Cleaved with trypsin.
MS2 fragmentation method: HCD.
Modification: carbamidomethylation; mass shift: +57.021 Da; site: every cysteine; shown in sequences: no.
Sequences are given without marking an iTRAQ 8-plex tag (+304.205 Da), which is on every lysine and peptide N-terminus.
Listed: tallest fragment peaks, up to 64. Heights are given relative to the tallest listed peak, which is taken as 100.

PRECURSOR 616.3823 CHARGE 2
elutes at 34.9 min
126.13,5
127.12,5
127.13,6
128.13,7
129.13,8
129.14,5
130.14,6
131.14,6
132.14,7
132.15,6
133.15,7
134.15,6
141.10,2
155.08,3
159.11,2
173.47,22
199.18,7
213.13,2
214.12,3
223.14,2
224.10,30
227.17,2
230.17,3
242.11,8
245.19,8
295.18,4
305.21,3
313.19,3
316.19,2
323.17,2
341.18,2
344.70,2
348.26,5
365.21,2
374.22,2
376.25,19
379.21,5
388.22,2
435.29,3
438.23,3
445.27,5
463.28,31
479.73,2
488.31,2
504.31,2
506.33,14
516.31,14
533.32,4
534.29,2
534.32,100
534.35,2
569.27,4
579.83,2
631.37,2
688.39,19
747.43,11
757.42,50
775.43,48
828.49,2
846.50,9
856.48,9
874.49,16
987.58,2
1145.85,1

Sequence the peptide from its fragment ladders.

The precursor appears at m/z 616.3823 with charge 2+; its neutral mass is 1230.750 Da.

Reading the b ions from the N-terminus, with a proton (1.007) as the start:
b1 376.25: +375.24 = A with the terminal +304.21
b2 463.28: +87.03 = S
b3 534.32: +71.04 = A
b4 631.37: +97.05 = P
b5 688.39: +57.02 = G
b6 775.43: +87.04 = S
b7 874.49: +99.06 = V
b8 987.58: +113.09 = L/I
Last b ion to whole peptide (MH+, less water): 226.17 = perhaps L/I + L/I

Reading, N- to C-terminus: ASAPGSVL[226.17 Da] (unresolved stretches are given as masses). Any L could be I.

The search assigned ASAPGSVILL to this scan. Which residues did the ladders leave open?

The gap of 226.17 is LL, calculated 226.168.
The whole peptide comes to 1230.749 Da, against 1230.750 measured.

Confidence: 0.99
Annotated peaks:
  155.08 internal-PG
  224.10 internal-PGS-H2O
  227.17 y2-H2O
  242.11 internal-PGS
  245.19 y2
  305.21 tag ion
  341.18 internal-PGSV
  348.26 a1
  376.25 b1
  435.29 a2
  445.27 b2-H2O
  463.28 b2
  506.33 a3
  516.31 b3-H2O
  534.32 b3
  631.37 b4
  688.39 b5
  747.43 a6
  757.42 b6-H2O
  775.43 b6
  846.50 a7
  874.49 b7
  987.58 b8